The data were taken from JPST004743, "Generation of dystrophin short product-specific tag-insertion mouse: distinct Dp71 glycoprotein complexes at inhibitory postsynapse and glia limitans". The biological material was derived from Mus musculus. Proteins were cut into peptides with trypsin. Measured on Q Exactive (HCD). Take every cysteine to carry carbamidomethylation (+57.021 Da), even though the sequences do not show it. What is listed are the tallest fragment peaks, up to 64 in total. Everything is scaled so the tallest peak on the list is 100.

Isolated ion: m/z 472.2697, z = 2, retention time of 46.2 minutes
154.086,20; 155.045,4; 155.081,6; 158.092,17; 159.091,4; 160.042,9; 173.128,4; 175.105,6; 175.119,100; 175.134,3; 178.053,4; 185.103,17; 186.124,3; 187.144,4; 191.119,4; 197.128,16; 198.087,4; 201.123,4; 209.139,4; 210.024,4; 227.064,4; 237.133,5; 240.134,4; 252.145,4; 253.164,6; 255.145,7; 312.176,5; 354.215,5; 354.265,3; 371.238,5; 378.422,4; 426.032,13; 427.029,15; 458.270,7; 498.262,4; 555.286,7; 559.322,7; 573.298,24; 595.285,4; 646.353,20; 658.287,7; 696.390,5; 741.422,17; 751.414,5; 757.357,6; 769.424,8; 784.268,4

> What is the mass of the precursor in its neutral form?
The calculation (m/z − 1.00728) × 2 returns 942.525 Da.

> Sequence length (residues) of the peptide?
Residues: 8.

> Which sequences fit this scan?
[+27.9949]-RLSTSPVR - 85%; or something else - 15%

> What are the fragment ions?
y1-NH3 (158.092) | LS-CO internal (173.128) | y1 (175.119) | b1 (185.103) | PV internal (197.128) | LS internal (201.123) | y3-NH3 (354.215) | y3 (371.238) | y4 (458.270) | b5-H2O (555.286) | y5 (559.322) | b5 (573.298) | y6 (646.353) | y7-H2O (741.422) | b7-H2O (751.414) | b7 (769.424)

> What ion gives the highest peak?
m/z 175.119 is labelled y1, which refers to the last residue (R), charge 1+.